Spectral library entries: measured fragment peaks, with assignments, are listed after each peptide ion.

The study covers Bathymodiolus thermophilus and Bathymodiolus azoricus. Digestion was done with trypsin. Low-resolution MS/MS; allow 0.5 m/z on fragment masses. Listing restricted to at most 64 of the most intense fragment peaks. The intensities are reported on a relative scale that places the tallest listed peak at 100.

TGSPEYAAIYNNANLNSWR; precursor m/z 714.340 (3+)
448.29 10 y3
457.32 6
532.17 5
544.74 7 y9++
562.33 15 y4
617.85 15
619.39 6
626.58 44 y10++
632.97 7
635.28 6 b6
637.88 6
641.41 5 b12++
650.01 8
656.11 7
667.59 7
670.29 9
674.41 8
675.33 11 y5
676.13 13
677.03 27 b13++
681.89 6
683.09 32 y11++
684.30 7
687.31 7
688.33 15 b7-H2O
689.55 6
692.65 9
694.61 5
696.20 6
697.14 14
701.38 7
702.81 100
705.19 21
706.09 13
754.19 5
757.61 7
759.31 10 b8-H2O
772.44 5 y6-NH3
777.31 18 b8
781.52 6
789.52 18 y6
790.52 22 b15++
811.81 5
833.01 5
835.58 9 y14++
842.13 6
847.35 13 b16++
850.23 7
860.61 8 y7
872.54 7
890.38 25 b9
891.33 16 b9 13C
894.31 11
939.87 10
940.79 13
948.36 8 y16++
949.03 9
949.69 24
958.16 51
960.67 5
974.68 6
1054.56 5
1116.57 5
1215.46 6
How sure: confident, 99%